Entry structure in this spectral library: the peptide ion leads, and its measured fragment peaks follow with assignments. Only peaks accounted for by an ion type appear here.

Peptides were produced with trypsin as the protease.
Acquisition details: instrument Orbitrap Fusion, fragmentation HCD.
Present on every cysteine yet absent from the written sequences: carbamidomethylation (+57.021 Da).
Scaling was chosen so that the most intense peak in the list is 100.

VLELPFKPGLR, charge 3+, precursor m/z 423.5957
"120.0803","100" <imm. F>
"175.1183","68" <y1>
"185.1640","69" <a2>
"213.1591","27" <b2>
"288.2027","16" <y2>
"407.7489","59" <y7++>
"425.2482","28" <y4-NH3>
"442.2760","67" <y4>
"464.2916","15" <y8++>
"570.3710","27" <y5>
"585.3553","19" <y10++>
"814.4922","53" <y7>
Assignment confidence: 99%

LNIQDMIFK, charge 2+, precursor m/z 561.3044
"120.0804","100" <imm. F>
"129.1019","31" <y1-H2O>
"130.0860","12" <y1-NH3>
"147.1123","26" <y1>
"200.1389","22" <a2>
"211.1073","22" <b2-NH3>
"228.1337","92" <b2>
"294.1808","33" <y2>
"341.2182","12" <b3>
"375.1321","7" <int. QDM>
"407.2658","9" <y3>
"488.2186","7" <int. IQDM>
"538.3058","13" <y4>
"653.3317","22" <y5>
"764.3694","12" <y6-NH3>
"781.3928","40" <y6>
"894.4772","43" <y7>
"1008.5190","16" <y8>
Assignment confidence: 99%

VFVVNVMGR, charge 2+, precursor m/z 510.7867
"120.0806","77" <imm. F>
"171.1489","12" <int. VV-CO>
"175.1186","12" <y1>
"199.1438","6" <int. VV>
"219.1489","100" <a2>
"232.1402","6" <y2>
"247.1438","83" <b2>
"313.1866","5" <int. VVN>
"346.2122","19" <b3>
"363.1811","14" <y3>
"462.2487","10" <y4>
"576.2914","38" <y5>
"675.3593","66" <y6>
"774.4274","78" <y7>
"921.4951","11" <y8>
Assignment confidence: 99%

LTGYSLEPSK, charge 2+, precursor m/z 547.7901
"129.1020","42" <y1-H2O>
"130.0860","18" <y1-NH3>
"136.0754","51" <imm. Y>
"147.1123","38" <y1>
"173.1280","25" <int. SL-CO>
"187.1436","76" <a2>
"197.1280","26" <b2-H2O>
"201.1230","14" <int. SL>
"215.1385","64" <b2>
"243.1334","13" <int. LE>
"254.1496","24" <b3-H2O>
"331.1971","100" <y3>
"460.2407","13" <y4>
"573.3264","13" <y5>
"660.3546","35" <y6>
"823.4174","13" <y7>
"880.4402","89" <y8>
"981.4855","47" <y9>
Assignment confidence: 99%

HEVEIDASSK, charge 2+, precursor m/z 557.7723
"110.0709","94" <imm. H>
"129.1017","100" <y1-H2O>
"130.0857","20" <y1-NH3>
"147.1121","39" <y1>
"234.1444","15" <y2>
"239.1123","23" <a2>
"249.0969","18" <b2-H2O>
"267.1078","44" <b2>
"321.1772","8" <y3>
"366.1762","10" <b3>
"392.2130","12" <y4>
"507.2390","9" <y5>
"723.3247","13" <b6>
"848.4323","27" <y8>
"977.4688","16" <y9>
Assignment confidence: 99%

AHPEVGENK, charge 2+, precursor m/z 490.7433
"110.0712","9" <imm. H>
"129.1021","24" <y1-H2O>
"130.0861","7" <y1-NH3>
"147.1124","18" <y1>
"181.1079","26" <a2>
"209.1028","100" <b2>
"227.1020","7" <int. PE>
"244.1286","4" <y2-NH3>
"261.1552","9" <y2>
"326.1700","6" <int. PEV>
"386.6951","5" <y7++>
"447.2184","6" <y4>
"455.2241","4" <y8++>
"512.2328","8" <int. PEVGE>
"546.2856","10" <y5>
"626.2736","3" <int. PEVGEN>
"675.3279","3" <y6>
"754.3719","3" <y7-H2O>
"755.3571","5" <y7-NH3>
"772.3795","57" <y7>
Assignment confidence: 99%